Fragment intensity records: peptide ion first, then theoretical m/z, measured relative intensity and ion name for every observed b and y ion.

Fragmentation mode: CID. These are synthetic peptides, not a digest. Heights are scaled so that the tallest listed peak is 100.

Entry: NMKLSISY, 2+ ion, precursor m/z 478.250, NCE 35
- [182.081] 70 y1
- [246.091] 30 b2
- [269.113] 75 y2
- [344.197] 5 b6^2
- [355.708] 3 y6^2
- [374.186] 11 b3
- [382.197] 15 y3
- [387.713] 21 b7^2
- [421.228] 7 y7^2
- [469.229] 70 y4
- [487.270] 9 b4
- [574.302] 14 b5
- [582.313] 17 y5
- [687.386] 64 b6
- [710.408] 100 y6
- [774.418] 89 b7
- [841.449] 4 y7

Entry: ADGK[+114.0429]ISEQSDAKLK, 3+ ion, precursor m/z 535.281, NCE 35
- [187.071] 7 b2
- [230.168] 2 y4^2
- [244.093] 1 b3
- [260.197] 3 y2
- [300.161] 3 b5^2
- [331.198] 2 y6^2
- [343.677] 1 b6^2
- [388.292] 1 y3
- [395.227] 7 y7^2
- [408.198] 2 b7^2
- [459.329] 12 y4
- [472.228] 3 b8^2
- [486.231] 10 b4
- [503.264] 23 y9^2
- [515.744] 2 b9^2
- [559.806] 32 y10^2
- [573.257] 2 b10^2
- [574.356] 9 y5
- [599.315] 9 b5
- [608.776] 1 b11^2
- [661.388] 21 y6
- [672.823] 4 b12^2
- [680.875] 6 y11^2
- [686.347] 3 b6
- [709.386] 100 y12^2
- [729.365] 8 b13^2
- [766.899] 23 y13^2
- [789.446] 5 y7
- [815.389] 5 b7
- [1005.521] 2 y9

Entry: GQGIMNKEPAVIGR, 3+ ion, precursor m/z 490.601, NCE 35
- [175.119] 2 y1
- [186.087] 8 b2
- [222.650] 2 y4^2
- [232.140] 10 y2
- [243.109] 4 b3
- [306.695] 100 y6^2
- [345.224] 29 y3
- [356.193] 10 b4
- [429.711] 49 b8^2
- [435.264] 3 y8^2
- [444.293] 35 y4
- [478.237] 6 b9^2
- [513.755] 17 b10^2
- [515.330] 16 y5
- [557.805] 26 y10^2
- [563.290] 22 b11^2
- [601.276] 2 b6
- [612.383] 57 y6
- [614.348] 13 y11^2
- [619.832] 15 b12^2
- [642.858] 78 y12^2
- [648.342] 2 b13^2
- [729.371] 2 b7
- [741.425] 2 y7
- [858.414] 32 b8
- [1026.504] 1 b10

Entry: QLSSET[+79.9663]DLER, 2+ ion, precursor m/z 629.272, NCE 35
- [242.150] 11 b2
- [304.162] 15 y2
- [329.182] 4 b3
- [357.147] 3 y5^2
- [416.214] 3 b4
- [417.246] 12 y3
- [465.184] 17 y7^2
- [508.700] 62 y8^2
- [532.273] 13 y4
- [545.257] 5 b5
- [565.242] 100 y9^2
- [713.287] 20 y5
- [726.271] 4 b6
- [841.298] 2 b7
- [842.329] 9 y6
- [929.361] 17 y7
- [1016.393] 16 y8
- [1083.424] 3 b9
- [1129.477] 3 y9

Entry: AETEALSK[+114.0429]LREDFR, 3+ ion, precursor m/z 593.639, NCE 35
- [201.087] 9 b2
- [302.135] 5 b3
- [322.187] 67 y2
- [361.683] 4 y5^2
- [418.225] 8 y6^2
- [431.177] 3 b4
- [502.214] 5 b5
- [539.294] 11 y7^2
- [566.257] 6 y4
- [582.810] 30 y8^2
- [607.330] 3 b10^2
- [615.298] 4 b6
- [639.352] 32 y9^2
- [671.852] 2 b11^2
- [674.870] 50 y10^2
- [702.330] 2 b7
- [729.365] 36 b12^2
- [739.392] 34 y11^2
- [789.915] 100 y12^2
- [802.899] 1 b13^2
- [854.437] 3 y13^2
- [944.468] 2 b8
- [1057.552] 2 b9

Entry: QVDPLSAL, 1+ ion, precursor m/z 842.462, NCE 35
- [343.161] 2 b3
- [440.214] 1 b4
- [500.308] 53 y5
- [553.298] 13 b5
- [615.335] 24 y6
- [640.330] 26 b6
- [711.367] 100 b7

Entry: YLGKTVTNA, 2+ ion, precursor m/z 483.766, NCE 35
- [204.098] 4 y2
- [277.155] 31 b2
- [305.146] 4 y3
- [439.243] 18 b8^2
- [462.271] 2 b4
- [505.262] 1 y5
- [633.357] 2 y6
- [662.387] 6 b6
- [690.378] 100 y7
- [763.435] 7 b7
- [803.462] 4 y8

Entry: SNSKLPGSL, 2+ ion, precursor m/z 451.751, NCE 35
- [202.082] 35 b2
- [219.134] 10 y2
- [276.155] 3 y3
- [289.114] 10 b3
- [351.213] 3 y7^2
- [373.208] 100 y4
- [386.203] 16 b8^2
- [408.235] 10 y8^2
- [417.209] 23 b4
- [486.292] 13 y5
- [530.293] 42 b5
- [614.387] 19 y6
- [627.346] 3 b6
- [684.367] 13 b7
- [701.419] 68 y7
- [771.400] 13 b8

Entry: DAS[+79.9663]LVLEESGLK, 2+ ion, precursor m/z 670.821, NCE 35
- [260.197] 3 y2
- [317.218] 7 y3
- [354.070] 3 b3
- [404.250] 13 y4
- [437.748] 1 y8^2
- [467.154] 6 b4
- [494.290] 3 y9^2
- [533.293] 27 y5
- [566.222] 36 b5
- [577.789] 18 y10^2
- [613.307] 33 y11^2
- [662.336] 58 y6
- [679.306] 3 b6
- [775.420] 100 y7
- [808.349] 4 b7
- [874.488] 31 y8
- [937.391] 4 b8
- [987.572] 4 y9
- [1024.423] 2 b9
- [1154.570] 5 y10
- [1194.529] 8 b11

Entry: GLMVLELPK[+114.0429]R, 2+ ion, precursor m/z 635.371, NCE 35
- [302.153] 11 b3
- [401.222] 16 b4
- [417.257] 1 y2
- [484.798] 5 y7^2
- [514.310] 100 y3
- [550.318] 12 y8^2
- [606.860] 2 y9^2
- [627.394] 31 y4
- [643.348] 7 b6
- [756.436] 86 y5
- [869.520] 39 y6
- [968.589] 8 y7
- [1095.623] 4 b9

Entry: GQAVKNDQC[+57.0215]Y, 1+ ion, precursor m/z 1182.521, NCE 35
- [342.112] 1 y2
- [356.193] 6 b4
- [470.170] 2 y3
- [484.288] 6 b5
- [585.197] 3 y4
- [598.331] 24 b6
- [699.240] 5 y5
- [713.358] 53 b7
- [827.335] 100 y6
- [841.416] 35 b8
- [926.404] 51 y7
- [997.441] 53 y8
- [1001.447] 34 b9

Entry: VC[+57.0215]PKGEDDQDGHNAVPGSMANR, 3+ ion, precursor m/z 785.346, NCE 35
- [243.131] 1 b4^2
- [260.106] 5 b2
- [366.677] 2 y7^2
- [491.239] 1 y4
- [515.219] 3 b9^2
- [542.276] 1 b5
- [572.732] 2 b10^2
- [577.280] 6 y11^2
- [578.271] 3 y5
- [601.243] 3 b11^2
- [605.791] 8 y12^2
- [635.293] 5 y6
- [663.304] 3 y13^2
- [669.773] 12 b12^2
- [671.318] 7 b6
- [726.794] 12 b13^2
- [727.334] 14 y14^2
- [732.346] 100 y7
- [762.313] 36 b14^2
- [811.847] 45 b15^2
- [831.414] 11 y8
- [842.361] 3 y16^2
- [860.373] 3 b16^2
- [901.372] 7 b8
- [902.451] 11 y9
- [906.882] 2 y17^2
- [932.400] 2 b18^2
- [935.393] 15 y18^2
- [997.920] 2 b19^2
- [999.440] 4 y19^2
- [1016.494] 12 y10
- [1029.431] 2 b9
- [1033.439] 2 b20^2
- [1047.967] 65 y20^2
- [1144.458] 5 b10
- [1201.479] 2 b11
- [1210.575] 3 y12
- [1325.602] 2 y13
- [1453.660] 1 y14